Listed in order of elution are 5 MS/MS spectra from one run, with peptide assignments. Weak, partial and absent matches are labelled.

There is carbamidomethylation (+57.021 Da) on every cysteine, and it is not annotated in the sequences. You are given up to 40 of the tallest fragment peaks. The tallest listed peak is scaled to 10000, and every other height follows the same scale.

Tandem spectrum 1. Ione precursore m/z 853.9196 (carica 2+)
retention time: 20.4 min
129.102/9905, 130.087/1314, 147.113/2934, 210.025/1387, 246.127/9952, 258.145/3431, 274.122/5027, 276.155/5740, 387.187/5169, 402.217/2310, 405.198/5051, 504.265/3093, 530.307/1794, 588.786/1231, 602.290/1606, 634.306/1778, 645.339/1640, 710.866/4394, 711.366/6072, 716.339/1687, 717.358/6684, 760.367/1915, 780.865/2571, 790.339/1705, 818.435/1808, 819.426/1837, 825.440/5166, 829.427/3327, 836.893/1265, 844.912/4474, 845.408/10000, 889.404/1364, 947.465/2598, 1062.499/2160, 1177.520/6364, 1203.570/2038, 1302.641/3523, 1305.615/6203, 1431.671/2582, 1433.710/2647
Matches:
  CLKKDDESNLVEEK [almost certain]
Labelled peaks:
129.102  y1-H2O+
130.087  y1-NH3+
147.113  y1+
246.127  a2+
258.145  y2-H2O+
274.122  b2+
276.155  y2+
387.187  y3-H2O+
402.217  b3+
405.198  y3+
504.265  y4+
530.307  b4+
602.290  b10++
645.339  b5+
716.339  b12++
717.358  y12++
760.367  b6+
780.865  b13++
818.435  y7+
844.912  prec-H2O++
845.408  prec-NH3++
889.404  b7+
947.465  y8+
1062.499  y9+
1177.520  y10+
1203.570  b10+
1302.641  b11+
1305.615  y11+
1431.671  b12+
1433.710  y12+

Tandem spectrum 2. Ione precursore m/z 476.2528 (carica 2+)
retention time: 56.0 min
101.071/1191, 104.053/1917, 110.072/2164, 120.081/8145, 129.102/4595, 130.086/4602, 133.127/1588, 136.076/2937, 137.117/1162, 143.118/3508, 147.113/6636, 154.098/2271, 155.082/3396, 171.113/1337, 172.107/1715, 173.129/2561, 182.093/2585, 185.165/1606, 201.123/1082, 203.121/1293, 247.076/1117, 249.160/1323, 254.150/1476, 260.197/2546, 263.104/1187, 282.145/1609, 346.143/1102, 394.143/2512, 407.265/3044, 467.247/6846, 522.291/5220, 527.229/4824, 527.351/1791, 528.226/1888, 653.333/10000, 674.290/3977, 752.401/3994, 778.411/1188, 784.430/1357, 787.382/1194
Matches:
  QAVMDFIK [almost certain]
Labelled peaks:
101.071  a1+
104.053  imm M
120.081  imm F
129.102  y1-H2O+
130.086  y1-NH3+
143.118  int(AV-CO)
147.113  y1+
171.113  int(AV)
172.107  a2+
182.093  b2-H2O+
247.076  int(MD)
260.197  y2+
263.104  int(DF)
282.145  b3-NH3+
346.143  int(VMD)
394.143  int(MDF)
407.265  y3+
467.247  prec-H2O++
522.291  y4+
527.229  b5-H2O+
653.333  y5+
674.290  b6-H2O+
752.401  y6+
787.382  b7-H2O+

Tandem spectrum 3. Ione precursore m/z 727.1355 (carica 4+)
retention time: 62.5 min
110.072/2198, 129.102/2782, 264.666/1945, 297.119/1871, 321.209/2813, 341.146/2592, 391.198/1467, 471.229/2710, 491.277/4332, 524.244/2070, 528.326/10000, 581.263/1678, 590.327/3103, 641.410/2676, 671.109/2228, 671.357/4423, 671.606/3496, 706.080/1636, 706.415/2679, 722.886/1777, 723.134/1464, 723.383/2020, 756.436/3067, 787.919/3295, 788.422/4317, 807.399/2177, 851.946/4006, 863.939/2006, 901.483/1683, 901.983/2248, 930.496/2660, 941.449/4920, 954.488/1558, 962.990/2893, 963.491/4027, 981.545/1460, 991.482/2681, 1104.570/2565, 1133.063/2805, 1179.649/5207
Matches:
  [-17.0265]-QLPSAGPDKNLVTGDHIPTPQDLPQRK [highly likely]
Labelled peaks:
110.072  imm H
129.102  y1-H2O+
264.666  y4++
321.209  y5++
341.146  int(PQD)
391.198  b4-H2O+
491.277  y8++
528.326  y4+
590.327  y10++
641.410  y5+
671.109  y25++++
671.357  y25++++ 13C
671.606  y25++++ 13C2
756.436  y6+
807.399  b16++
851.946  y15++
863.939  b17++
901.483  y16++
901.983  y16++ 13C
962.990  b19++
963.491  a10+
981.545  y8+
991.482  b10+
1104.570  b11+
1133.063  b22++
1179.649  y10+

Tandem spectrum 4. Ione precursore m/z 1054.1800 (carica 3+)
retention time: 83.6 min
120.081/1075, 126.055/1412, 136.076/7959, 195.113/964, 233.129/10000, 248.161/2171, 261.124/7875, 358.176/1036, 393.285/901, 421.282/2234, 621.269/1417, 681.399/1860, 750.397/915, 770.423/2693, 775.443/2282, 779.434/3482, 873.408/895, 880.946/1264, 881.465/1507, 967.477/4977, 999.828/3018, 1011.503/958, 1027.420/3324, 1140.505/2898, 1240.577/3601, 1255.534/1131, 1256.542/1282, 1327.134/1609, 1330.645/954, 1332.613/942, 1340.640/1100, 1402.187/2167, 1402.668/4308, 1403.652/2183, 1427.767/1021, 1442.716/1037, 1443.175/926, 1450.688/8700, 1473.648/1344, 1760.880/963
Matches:
  YPPPLIPPRGEVNAADAFDIGSFDEEDTK [highly likely]
Labelled peaks:
120.081  imm F
136.076  imm Y
195.113  int(PP)
233.129  a2+
248.161  y2+
261.124  b2+
358.176  b3+
421.282  int(PPLI)
621.269  y5+
681.399  b6+
967.477  y27+++
999.828  y28+++
1027.420  y9+
1140.505  y10+
1240.577  y23++
1255.534  y11+
1256.542  y11+ 13C
1402.187  y26++
1450.688  y27++
1473.648  y13+

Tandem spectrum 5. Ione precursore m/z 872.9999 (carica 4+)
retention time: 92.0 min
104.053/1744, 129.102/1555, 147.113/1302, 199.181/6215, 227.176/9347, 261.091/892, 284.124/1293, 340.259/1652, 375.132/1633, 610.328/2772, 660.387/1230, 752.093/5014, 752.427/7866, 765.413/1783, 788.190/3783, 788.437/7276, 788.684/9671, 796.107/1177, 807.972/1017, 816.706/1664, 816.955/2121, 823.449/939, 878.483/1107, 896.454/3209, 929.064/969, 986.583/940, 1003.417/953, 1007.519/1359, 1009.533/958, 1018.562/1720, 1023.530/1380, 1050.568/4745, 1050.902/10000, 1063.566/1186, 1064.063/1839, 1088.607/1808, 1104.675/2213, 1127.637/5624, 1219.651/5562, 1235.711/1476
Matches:
  IILPPEKELAMPGEDLKFNLILRQPMILEK [about even]
Labelled peaks:
104.053  imm M
129.102  y1-H2O+
147.113  y1+
199.181  a2+
227.176  b2+
284.124  int(PGE)
340.259  b3+
752.093  y19+++
752.427  y19+++ 13C
807.972  y13++
1050.568  y27+++
1050.902  y27+++ 13C
1104.675  b10+
1127.637  y19++
1235.711  b11+

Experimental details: Taxon: Homo sapiens. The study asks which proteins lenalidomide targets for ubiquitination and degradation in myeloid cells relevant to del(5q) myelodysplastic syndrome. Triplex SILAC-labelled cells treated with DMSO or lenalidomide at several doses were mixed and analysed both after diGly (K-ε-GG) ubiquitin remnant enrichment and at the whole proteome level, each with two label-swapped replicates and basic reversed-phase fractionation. The protein sample was treated with trypsin for digestion. Frag. method: HCD.